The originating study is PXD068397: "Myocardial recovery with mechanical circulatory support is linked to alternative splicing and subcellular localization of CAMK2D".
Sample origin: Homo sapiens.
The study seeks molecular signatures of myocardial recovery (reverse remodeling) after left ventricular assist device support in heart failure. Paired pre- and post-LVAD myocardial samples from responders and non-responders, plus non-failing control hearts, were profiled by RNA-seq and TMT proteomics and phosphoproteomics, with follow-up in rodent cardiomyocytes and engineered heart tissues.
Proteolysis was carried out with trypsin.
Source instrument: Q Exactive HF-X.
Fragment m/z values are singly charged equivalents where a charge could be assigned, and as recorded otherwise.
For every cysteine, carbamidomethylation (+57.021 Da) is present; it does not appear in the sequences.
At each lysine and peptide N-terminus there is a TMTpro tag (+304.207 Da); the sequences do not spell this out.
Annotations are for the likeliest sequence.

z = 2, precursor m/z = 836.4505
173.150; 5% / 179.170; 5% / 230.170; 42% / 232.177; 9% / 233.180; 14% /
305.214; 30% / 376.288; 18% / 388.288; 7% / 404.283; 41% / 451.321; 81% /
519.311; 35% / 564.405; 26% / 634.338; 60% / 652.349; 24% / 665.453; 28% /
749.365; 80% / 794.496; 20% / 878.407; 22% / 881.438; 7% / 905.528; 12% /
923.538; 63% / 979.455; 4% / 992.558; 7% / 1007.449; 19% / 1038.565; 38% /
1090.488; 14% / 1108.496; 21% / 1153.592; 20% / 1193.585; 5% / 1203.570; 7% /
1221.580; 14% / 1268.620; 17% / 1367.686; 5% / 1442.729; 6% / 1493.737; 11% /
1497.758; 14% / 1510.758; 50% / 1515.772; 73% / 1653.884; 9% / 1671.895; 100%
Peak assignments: y1 +K 451.321, y2 +I 564.405, y3 +T 665.453, y4 +E 794.496, y5 +E 923.538, y6 +N[Deamidated] 1038.565, y7 +D 1153.592, y8 +D 1268.620, b1 +V 404.283, b2 +D 519.311, b3 +D 634.338, b4 +N[Deamidated] 749.365, b5 +E 878.407, b6 +E 1007.449, b7 +T 1108.496, b8 +I 1221.580, y5-H2O 905.528, b7-H2O 1090.488, b8-H2O 1203.570, a1 376.288, a6 979.455, a8 1193.585, p 1671.895, cleaved tag 305.214
Leading candidate: VDDN[Deamidated]EETIK - 0.99
Mods: deamidation on N4
Backbone bonds with an ion: 8 of 8
Organism: Homo sapiens
Measured neutral mass: 1670.886 Da
Order taken from the database: none